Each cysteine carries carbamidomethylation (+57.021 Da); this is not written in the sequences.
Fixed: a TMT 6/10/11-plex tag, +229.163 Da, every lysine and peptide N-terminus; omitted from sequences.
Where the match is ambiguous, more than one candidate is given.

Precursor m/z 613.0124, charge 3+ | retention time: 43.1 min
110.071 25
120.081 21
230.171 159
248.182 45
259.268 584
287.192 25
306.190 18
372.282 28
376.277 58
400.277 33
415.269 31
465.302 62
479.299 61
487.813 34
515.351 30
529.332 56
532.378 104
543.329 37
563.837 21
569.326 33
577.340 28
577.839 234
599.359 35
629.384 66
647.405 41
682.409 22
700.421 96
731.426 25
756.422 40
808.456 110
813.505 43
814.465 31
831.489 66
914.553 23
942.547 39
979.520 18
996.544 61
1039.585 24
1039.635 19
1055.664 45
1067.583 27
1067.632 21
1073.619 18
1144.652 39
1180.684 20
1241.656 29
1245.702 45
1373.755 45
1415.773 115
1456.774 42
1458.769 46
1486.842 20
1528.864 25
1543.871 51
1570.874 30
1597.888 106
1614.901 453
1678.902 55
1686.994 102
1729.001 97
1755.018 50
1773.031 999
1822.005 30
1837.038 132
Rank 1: GIQTALEM[Oxidation]TDRK - 0.90
Modified residues: oxidation on M8
Elemental formula: C72[13C]8H139N19[15N]2O25S
Mass error: -1.5 ppm
Intensity explained: 23%
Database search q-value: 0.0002
Order not shown by the fragments: Q3-T4, M8-T9
What each peak is:
230.171	cleaved tag
287.192	b(1)
372.282	a(2)
376.277	y(1)
400.277	b(2)
515.351	y(2)-NH3
532.378	y(2)
629.384	b(4)
647.405	y(3)
682.409	b(5)-H2O
700.421	b(5)
731.426	y(4)-NH3
813.505	b(6)
831.489	y(5)-CH4SO
914.553	a(7)
942.547	b(7)
1073.619	y(7)-CH4SO
1144.652	y(8)-CH4SO
1241.656	b(10)-CH4SO
1245.702	y(9)-CH4SO
1373.755	y(10)-CH4SO
1486.842	y(11)-CH4SO
1837.038	p

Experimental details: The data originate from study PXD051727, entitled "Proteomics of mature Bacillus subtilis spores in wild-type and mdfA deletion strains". Derived from Bacillus subtilis PY79. The sample: strain: PY79; material: mature spores; extract: high pH reversed-phase peptide fraction; fraction: 4. Proteins were subjected to digestion with trypsin. Instrument of acquisition: Orbitrap Fusion.